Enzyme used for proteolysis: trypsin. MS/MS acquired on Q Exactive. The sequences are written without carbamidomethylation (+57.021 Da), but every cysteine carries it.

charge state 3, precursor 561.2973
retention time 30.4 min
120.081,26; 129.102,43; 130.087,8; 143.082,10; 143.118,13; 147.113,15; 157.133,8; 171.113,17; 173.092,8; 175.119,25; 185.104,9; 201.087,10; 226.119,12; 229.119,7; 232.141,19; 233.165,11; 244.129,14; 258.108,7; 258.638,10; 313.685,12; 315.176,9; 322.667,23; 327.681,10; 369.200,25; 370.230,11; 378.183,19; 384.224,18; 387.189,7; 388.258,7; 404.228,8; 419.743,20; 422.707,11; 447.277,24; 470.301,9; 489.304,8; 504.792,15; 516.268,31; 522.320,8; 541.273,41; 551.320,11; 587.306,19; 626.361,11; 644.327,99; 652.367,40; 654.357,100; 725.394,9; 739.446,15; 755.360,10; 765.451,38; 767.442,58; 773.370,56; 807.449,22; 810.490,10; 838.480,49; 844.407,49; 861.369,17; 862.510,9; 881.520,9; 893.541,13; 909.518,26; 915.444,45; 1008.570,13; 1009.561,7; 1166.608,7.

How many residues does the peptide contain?
16 residues long.

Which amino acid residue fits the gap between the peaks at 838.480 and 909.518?
Delta = 71.038; match: alanine (A) (residue mass 71.037).

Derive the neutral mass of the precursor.
With 1.00728 as the proton mass, (m/z − 1.00728) × 3 = 1680.870 Da.

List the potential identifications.
TGRPEIIAAEGAFHGR (very high, 99%)

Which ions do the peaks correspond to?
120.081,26 immonium F; 129.102,43 unknown; 130.087,8 unknown; 143.082,10 internal-AA; 143.118,13 unknown; 147.113,15 unknown; 157.133,8 unknown; 171.113,17 unknown; 173.092,8 internal-AE-CO; 175.119,25 y1; 185.104,9 y3++; 201.087,10 internal-AE; 226.119,12 unknown; 229.119,7 unknown; 232.141,19 y2; 233.165,11 unknown; 244.129,14 unknown; 258.108,7 internal-AEG; 258.638,10 y4++; 313.685,12 unknown; 315.176,9 b3; 322.667,23 y6++; 327.681,10 b6++; 369.200,25 y3; 370.230,11 unknown; 378.183,19 y7-H2O++; 384.224,18 b7++; 387.189,7 y7++; 388.258,7 unknown; 404.228,8 unknown; 419.743,20 b8++; 422.707,11 y8++; 447.277,24 unknown; 470.301,9 unknown; 489.304,8 unknown; 504.792,15 unknown; 516.268,31 y4; 522.320,8 unknown; 541.273,41 b5; 551.320,11 unknown; 587.306,19 y5; 626.361,11 a6; 644.327,99 y6; 652.367,40 unknown; 654.357,100 b6; 725.394,9 unknown; 739.446,15 a7; 755.360,10 y7-H2O; 765.451,38 unknown; 767.442,58 b7; 773.370,56 y7; 807.449,22 unknown; 810.490,10 a8; 838.480,49 b8; 844.407,49 y8; 861.369,17 unknown; 862.510,9 unknown; 881.520,9 a9; 893.541,13 unknown; 909.518,26 b9; 915.444,45 y9; 1008.570,13 unknown; 1009.561,7 unknown; 1166.608,7 b12.
Probably mixed in: IDKLTYAGLK, 2+, precursor 561.33. Ions: 147.113 y1, 229.119 b2, 388.258 y4, 470.301 b4, 551.320 y5, 652.367 y6, 765.451 y7, 893.541 y8, 1008.570 y9